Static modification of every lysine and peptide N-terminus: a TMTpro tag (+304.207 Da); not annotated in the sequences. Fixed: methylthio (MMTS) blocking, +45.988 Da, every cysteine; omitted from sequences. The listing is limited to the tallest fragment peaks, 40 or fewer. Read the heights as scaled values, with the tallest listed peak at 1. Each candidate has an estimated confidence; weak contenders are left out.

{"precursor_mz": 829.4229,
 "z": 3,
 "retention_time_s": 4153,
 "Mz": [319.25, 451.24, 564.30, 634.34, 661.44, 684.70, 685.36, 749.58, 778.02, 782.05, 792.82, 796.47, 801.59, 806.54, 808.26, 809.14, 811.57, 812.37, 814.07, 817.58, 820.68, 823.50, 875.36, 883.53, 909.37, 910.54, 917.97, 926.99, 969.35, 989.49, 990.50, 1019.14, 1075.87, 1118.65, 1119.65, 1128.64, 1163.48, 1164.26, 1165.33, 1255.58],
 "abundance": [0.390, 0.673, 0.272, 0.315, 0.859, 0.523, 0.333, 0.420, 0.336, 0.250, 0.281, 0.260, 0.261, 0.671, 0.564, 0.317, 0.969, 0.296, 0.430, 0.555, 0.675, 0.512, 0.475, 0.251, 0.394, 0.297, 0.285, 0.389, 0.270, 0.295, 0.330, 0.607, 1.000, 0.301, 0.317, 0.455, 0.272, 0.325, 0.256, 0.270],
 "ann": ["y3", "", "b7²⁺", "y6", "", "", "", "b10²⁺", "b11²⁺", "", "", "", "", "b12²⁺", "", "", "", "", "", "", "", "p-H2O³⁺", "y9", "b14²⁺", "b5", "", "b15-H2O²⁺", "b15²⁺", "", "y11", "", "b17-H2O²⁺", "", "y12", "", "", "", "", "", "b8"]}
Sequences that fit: {"EYIAQMSQLEGGPGSTTISGR": "high, 90%"}
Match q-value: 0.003; Taxon: Homo sapiens; Residues whose order the peaks leave open: E1-Q5, M6-S7, P13-G14, T16-I18, S19-R21

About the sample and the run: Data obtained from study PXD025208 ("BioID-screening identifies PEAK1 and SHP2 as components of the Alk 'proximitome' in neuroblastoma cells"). Sample origin: Homo sapiens. Experimental condition: strain: neuroblastoma cell line expressing inducible ALK-BirA*; material: cells; extract: streptavidin pull-down of biotinylated proteins. The proteins underwent trypsin digestion. Instrument = Orbitrap Fusion Lumos; fragmentation = CID. Low-resolution MS/MS; allow 0.5 m/z on fragment masses.